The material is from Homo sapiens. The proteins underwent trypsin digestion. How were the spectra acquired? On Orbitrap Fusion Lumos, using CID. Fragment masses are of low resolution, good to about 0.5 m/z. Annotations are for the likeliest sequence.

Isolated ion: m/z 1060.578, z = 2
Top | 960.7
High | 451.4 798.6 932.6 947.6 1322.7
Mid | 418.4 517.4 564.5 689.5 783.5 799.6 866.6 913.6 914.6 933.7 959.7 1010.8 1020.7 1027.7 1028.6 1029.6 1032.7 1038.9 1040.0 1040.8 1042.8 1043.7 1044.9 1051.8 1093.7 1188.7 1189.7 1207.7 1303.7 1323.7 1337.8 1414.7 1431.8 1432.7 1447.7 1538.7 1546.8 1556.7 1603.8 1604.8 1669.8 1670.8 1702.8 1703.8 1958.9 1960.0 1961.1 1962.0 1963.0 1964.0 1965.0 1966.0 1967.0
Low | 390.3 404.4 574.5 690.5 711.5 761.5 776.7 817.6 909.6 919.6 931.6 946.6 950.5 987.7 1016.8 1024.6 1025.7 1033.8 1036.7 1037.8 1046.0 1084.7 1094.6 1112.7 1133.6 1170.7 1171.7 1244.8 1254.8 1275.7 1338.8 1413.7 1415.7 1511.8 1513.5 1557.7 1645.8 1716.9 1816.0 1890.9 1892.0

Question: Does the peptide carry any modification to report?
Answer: Yes, specifically a TMTpro tag on the N-terminus and a TMTpro tag on K13.

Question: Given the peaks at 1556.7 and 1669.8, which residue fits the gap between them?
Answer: Observed 113.1, residue mass 113.1, matched to leucine or isoleucine (L/I).

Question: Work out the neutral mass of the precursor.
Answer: (m/z − 1.00728) × 2 = 2119.141 Da.

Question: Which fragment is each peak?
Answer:
451.4: y1 +K[TMTpro]
564.5: y2 +L
711.5: y3 +F
798.6: y4 +S
913.6: y5 +D
1188.7: y7 +QF
1303.7: y8 +D
1431.8: y9 +Q
1546.8: y10 +D
1603.8: y11 +G
1702.8: y12 +V
418.4: b1 +[TMTpro]-L
517.4: b2 +V
574.5: b3 +G
689.5: b4 +D
817.6: b5 +Q
932.6: b6 +D
1207.7: b8 +QF
1322.7: b9 +D
1556.7: b11 +SF
1669.8: b12 +L
1170.7: y7-H2O
1171.7: y7-NH3
1414.7: y9-NH3
1538.7: b11-H2O
390.3: a1
1032.7: a7
1051.8: precursor-H2O 2+
690.5: b4 isotope
933.7: b6 isotope
1323.7: b9 isotope
1415.7: y9-NH3 isotope
1432.7: y9 isotope
1557.7: b11 isotope
1604.8: y11 isotope
1670.8: b12 isotope
1703.8: y12 isotope

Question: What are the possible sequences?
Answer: [TMTpro]-LVGDQDQFDSFLK[TMTpro]
Confidence: 99%

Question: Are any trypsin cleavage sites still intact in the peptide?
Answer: Missed cleavages: none.

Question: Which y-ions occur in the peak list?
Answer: y1, y2, y3, y4, y5, y7, y8, y9, y10, y11 and y12.